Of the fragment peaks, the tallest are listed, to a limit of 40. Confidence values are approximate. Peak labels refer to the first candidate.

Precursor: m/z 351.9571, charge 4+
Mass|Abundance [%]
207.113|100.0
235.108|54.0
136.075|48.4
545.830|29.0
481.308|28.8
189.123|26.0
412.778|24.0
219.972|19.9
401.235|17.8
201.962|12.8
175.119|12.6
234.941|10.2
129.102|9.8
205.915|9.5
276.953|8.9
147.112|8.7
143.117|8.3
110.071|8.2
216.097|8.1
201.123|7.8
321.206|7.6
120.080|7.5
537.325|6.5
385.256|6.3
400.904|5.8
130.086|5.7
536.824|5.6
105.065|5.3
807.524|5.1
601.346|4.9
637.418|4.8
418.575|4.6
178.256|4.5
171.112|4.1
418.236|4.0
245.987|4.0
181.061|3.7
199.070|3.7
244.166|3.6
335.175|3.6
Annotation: [(110.071, "H immonium"), (175.119, "y1"), (321.206, "y8^3"), (385.256, "y3"), (412.778, "y7^2"), (481.308, "y8^2"), (536.824, "y9-H2O^2"), (537.325, "y9-H2O^2 13C"), (545.830, "y9^2"), (601.346, "y10-NH3^2"), (637.418, "y5-NH3"), (807.524, "y7-NH3")]
Call: VSQEHGILRPIR
Confidence in the match: 90%
Modified residues: none | Molecular formula: C61H105N21O17 | Monoisotopic mass: 1403.7997 Da | Error: -0.3 ppm | Intensity explained: 26% | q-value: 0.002 | Order not shown by the fragments: V1-Q3, G6-R9, P10-I11

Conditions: Experimental condition: organism: Saccharomyces cerevisiae. Peptides were generated by digestion with trypsin. Fragmentation method: HCD.